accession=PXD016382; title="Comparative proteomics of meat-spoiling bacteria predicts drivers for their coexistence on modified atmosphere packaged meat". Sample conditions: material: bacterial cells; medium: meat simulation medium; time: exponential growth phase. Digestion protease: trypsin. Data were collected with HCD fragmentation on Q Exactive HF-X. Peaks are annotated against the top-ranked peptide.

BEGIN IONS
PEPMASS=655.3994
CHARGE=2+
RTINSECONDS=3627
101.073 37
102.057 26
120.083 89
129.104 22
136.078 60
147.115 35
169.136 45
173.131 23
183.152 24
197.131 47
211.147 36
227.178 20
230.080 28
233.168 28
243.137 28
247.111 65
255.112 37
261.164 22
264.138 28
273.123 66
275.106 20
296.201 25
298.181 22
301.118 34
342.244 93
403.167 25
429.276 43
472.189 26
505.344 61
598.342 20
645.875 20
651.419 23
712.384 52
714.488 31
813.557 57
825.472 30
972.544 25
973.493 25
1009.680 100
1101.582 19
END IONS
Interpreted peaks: 147.115 = y1, 714.488 = y6, 813.557 = y7, 1009.680 = y9, 505.344 = y9²⁺, 230.080 = b3, 301.118 = b4, 129.104 = y1-H2O, 342.244 = y3-NH3, 273.123 = a4, 296.201 = int PVV, 651.419 = int PVVIIE, 102.057 = immonium E
Top candidate: GDGAPVVIIELVK [very likely, 90%]
Formula: C60H104N14O18
Calculated mass: 1308.7653 Da
Error: +14.5 ppm
Share of listed intensity explained: 40%
Backbone bonds with an ion: 5 of 12
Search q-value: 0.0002
Taxon: Brochothrix thermosphacta